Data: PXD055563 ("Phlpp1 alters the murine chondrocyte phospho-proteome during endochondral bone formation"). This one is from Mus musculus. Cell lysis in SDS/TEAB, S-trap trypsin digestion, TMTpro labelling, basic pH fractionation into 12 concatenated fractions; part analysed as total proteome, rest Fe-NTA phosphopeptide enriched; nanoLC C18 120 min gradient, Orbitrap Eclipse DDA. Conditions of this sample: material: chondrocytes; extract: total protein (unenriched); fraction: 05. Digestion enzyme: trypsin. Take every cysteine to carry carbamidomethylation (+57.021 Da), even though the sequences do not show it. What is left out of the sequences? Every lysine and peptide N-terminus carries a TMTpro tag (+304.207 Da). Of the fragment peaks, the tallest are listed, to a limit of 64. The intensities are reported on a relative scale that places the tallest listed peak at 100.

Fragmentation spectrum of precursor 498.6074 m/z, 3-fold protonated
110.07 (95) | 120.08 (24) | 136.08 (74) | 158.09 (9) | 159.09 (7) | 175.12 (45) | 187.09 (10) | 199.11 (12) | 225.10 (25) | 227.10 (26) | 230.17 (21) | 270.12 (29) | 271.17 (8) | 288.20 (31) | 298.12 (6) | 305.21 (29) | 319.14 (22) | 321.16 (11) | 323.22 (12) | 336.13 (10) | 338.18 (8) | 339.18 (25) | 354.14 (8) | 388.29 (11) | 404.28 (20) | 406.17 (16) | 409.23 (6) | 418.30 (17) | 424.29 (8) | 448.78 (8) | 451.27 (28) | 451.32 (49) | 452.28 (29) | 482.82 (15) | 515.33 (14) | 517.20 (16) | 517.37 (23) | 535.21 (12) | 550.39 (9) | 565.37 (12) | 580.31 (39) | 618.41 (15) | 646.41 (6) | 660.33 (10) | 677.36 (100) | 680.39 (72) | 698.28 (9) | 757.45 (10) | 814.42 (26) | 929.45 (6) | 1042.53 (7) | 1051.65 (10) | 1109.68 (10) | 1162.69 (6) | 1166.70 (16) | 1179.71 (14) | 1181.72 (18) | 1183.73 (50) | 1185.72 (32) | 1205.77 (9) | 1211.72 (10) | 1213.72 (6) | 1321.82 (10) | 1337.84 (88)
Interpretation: FLDHPEIYR
ID confidence: 99%
Modified residues: only the fixed ones; Formula: C64[13C]7H105N15[15N]2O18; Calculated monoisotopic mass: 1492.7999 Da; Error: +0.3 ppm; Intensity explained: 49%; Bonds covered: 8 of 8; Source protein: Paired amphipathic helix protein Sin3b (Sin3b, Q62141); Residues: 168-176; Species: Mus musculus; Measured neutral mass: 1492.800 Da; Order not shown by the fragments: none
What each peak is: {"175.12": "y1", "338.18": "y2", "451.27": "y3", "580.31": "y4", "677.36": "y5", "339.18": "y5++", "814.42": "y6", "929.45": "y7", "1042.53": "y8", "452.28": "b1", "565.37": "b2", "680.39": "b3", "409.23": "b4++", "158.09": "y1-NH3", "321.16": "y2-NH3", "660.33": "y5-NH3", "424.29": "a1", "199.11": "internal PE-CO", "227.10": "internal PE", "110.07": "imm H", "120.08": "imm F", "136.08": "imm Y", "305.21": "cleaved tag"}